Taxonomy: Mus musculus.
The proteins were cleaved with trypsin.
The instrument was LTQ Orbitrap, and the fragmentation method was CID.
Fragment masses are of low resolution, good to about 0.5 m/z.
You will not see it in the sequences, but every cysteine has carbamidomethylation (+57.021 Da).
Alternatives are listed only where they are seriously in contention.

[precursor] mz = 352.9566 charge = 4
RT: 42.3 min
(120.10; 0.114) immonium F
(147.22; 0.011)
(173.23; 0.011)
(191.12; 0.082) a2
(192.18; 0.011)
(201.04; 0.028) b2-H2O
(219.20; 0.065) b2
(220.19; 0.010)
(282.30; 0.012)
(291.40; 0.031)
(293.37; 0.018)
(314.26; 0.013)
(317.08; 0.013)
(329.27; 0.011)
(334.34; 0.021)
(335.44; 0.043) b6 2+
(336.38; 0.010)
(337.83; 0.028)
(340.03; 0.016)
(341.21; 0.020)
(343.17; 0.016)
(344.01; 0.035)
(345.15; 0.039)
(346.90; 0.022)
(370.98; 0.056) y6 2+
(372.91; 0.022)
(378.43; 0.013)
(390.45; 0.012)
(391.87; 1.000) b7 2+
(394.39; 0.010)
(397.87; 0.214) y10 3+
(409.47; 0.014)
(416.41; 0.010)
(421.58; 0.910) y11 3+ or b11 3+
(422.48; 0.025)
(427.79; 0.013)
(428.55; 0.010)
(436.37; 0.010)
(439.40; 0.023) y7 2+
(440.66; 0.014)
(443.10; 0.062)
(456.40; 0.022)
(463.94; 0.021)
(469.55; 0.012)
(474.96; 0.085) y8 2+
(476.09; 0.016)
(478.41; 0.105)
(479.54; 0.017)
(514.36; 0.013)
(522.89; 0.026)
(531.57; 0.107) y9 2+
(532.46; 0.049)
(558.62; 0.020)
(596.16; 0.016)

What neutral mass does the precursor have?
A neutral mass of 1407.797 Da follows from (m/z − 1.00728) × 4.

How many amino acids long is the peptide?
Peptide length = 12 residues.

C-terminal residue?
K = lysine.

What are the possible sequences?
FAELAHLVRPQK
Estimated probability: 99%
Alternatives: n/a

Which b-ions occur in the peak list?
b2, b6 and b7.

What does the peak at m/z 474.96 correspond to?
The signal at m/z 474.96 is annotated y8 2+: the last 8 residues (AHLVRPQK), charge 2+.

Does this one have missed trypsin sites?
Missed sites: 0.

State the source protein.
Huntingtin (Htt, P42859), residues 169 to 180.